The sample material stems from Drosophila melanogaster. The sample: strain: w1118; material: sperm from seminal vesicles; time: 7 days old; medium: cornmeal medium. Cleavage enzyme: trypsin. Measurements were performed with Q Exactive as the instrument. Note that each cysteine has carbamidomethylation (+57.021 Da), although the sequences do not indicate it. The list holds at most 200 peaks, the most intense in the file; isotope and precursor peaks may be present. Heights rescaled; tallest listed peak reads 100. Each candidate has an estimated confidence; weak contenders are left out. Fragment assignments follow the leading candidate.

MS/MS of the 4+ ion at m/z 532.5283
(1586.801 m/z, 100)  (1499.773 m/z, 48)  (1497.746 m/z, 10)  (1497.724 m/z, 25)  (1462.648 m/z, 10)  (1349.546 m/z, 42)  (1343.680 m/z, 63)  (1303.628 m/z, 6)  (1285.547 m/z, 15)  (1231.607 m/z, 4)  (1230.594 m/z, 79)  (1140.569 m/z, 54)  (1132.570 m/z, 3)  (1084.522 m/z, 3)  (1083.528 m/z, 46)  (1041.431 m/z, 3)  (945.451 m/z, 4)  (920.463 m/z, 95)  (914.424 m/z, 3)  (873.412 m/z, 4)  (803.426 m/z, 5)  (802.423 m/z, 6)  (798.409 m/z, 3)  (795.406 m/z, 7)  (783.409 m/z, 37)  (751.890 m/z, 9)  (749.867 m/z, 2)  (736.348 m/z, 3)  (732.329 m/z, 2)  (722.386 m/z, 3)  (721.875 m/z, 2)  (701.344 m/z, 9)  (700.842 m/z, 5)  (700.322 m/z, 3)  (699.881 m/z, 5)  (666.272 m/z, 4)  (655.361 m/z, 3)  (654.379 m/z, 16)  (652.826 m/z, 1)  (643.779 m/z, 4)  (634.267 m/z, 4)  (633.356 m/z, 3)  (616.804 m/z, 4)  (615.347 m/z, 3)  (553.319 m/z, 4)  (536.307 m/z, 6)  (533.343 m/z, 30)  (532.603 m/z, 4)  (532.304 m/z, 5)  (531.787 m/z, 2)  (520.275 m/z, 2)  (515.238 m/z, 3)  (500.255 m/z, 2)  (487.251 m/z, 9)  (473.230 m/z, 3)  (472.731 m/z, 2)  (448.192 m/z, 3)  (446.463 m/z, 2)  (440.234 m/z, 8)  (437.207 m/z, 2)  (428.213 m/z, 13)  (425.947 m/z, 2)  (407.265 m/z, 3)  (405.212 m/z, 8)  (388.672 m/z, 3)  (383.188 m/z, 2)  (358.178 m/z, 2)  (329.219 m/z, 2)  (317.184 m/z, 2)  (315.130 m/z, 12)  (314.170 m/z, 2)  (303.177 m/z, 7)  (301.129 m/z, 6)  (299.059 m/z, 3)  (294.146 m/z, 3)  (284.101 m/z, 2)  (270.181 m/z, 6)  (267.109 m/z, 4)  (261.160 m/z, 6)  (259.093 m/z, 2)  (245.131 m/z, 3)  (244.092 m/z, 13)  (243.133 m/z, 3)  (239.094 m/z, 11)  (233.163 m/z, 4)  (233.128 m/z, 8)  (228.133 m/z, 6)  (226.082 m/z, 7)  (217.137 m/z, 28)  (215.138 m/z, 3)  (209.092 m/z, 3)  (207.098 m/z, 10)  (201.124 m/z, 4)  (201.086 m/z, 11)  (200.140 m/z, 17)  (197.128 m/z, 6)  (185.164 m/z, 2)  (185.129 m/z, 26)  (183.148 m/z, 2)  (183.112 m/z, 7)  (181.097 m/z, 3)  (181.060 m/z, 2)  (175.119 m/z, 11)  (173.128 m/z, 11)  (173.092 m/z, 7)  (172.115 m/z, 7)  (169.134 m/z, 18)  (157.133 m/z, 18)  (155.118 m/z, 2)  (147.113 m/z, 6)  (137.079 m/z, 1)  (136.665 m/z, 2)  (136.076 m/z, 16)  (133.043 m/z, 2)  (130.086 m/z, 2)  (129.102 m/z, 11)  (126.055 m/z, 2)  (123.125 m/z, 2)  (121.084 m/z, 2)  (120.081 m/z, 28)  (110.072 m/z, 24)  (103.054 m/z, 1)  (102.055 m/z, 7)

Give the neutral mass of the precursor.
Using (m/z − 1.00728) × 4, the mass is 2126.084 Da.

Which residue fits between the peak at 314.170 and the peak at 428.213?
gap=114.043; residue=asparagine (N); residue mass=114.043

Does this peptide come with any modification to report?
No reportable modification.

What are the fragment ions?
immonium E (102.055); immonium H (110.072); immonium F (120.081); immonium F 13C (121.084); immonium Y (136.076); immonium Y 13C (137.079); a2 (157.133); internal-AE-CO (173.092); internal-IS-CO (173.128); y1 (175.119); internal-IS-H2O (183.112); b2 (185.129); internal-TL-H2O (197.128); internal-NI-CO (200.140); internal-AE (201.086); internal-IS (201.124); internal-TL (215.138); internal-EN-H2O (226.082); internal-NI (228.133); internal-IF-CO (233.163); internal-EN (244.092); internal-IF (261.160); internal-HE (267.109); internal-GVI (270.181); internal-YH (301.129); y2 (303.177); b3 (314.170); internal-AEN (315.130); b4 (428.213); y3 (440.234); y4 (553.319); y11(2+) (721.875); y6 (783.409); y7 (920.463); y8 (1083.528); y9 (1230.594); y9 13C (1231.607); y10 (1343.680); y12 (1499.773); y13 (1586.801)

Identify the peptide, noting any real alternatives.
IAENISGVIFYHETLHQR
Confidence: high

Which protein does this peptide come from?
Fructose-bisphosphate aldolase (Aldol, Q9VBF5), residues 70 to 87 (not unique: other genes encoding it, 1).